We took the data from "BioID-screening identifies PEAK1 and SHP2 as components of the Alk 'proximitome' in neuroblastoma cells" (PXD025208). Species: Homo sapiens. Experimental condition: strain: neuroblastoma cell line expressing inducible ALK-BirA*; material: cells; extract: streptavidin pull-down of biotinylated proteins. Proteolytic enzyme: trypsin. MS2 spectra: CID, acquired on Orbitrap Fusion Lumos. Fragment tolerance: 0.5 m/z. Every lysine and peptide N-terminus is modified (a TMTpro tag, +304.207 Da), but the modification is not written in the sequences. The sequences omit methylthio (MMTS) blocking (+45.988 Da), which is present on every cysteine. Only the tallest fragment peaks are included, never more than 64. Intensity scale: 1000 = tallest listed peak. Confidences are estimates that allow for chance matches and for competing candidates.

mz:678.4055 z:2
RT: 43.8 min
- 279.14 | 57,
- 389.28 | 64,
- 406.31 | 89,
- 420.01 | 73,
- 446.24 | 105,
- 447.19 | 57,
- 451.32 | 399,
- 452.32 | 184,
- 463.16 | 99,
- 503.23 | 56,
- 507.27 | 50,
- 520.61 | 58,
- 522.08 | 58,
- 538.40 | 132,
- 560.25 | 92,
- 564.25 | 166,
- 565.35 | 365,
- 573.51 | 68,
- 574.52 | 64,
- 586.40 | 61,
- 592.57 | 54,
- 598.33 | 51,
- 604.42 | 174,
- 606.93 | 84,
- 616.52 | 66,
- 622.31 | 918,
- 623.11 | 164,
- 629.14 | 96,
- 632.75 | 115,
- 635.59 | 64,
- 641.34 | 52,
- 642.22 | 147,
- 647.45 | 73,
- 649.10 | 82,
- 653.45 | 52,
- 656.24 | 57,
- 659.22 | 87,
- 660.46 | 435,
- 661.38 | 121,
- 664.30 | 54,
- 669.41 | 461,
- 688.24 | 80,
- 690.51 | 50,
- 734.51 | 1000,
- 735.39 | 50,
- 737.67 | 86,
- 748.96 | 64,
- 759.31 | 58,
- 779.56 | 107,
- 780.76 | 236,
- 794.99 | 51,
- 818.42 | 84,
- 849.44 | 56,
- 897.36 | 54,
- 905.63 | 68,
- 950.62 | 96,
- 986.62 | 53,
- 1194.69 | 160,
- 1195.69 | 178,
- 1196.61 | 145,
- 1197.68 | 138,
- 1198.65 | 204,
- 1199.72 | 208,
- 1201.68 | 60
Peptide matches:
  TTDPVSK | probable
Molecular formula: C47[13C]14H104N10[15N]4O19
Error: +0.8 ppm
Backbone bonds with an ion: 5 of 6
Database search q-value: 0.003
Protein: SH3 and PX domain-containing protein 2B (SH3PXD2B, A1X283)
Order not fixed by the main ion series: P4-V5
Peak assignments:
451.32: y1
538.40: y2
734.51: y4
849.44: y5
950.62: y6
406.31: b1
507.27: b2
622.31: b3
818.42: b5
905.63: b6
604.42: b3-H2O
669.41: p-H2O 2+
735.39: y4 isotope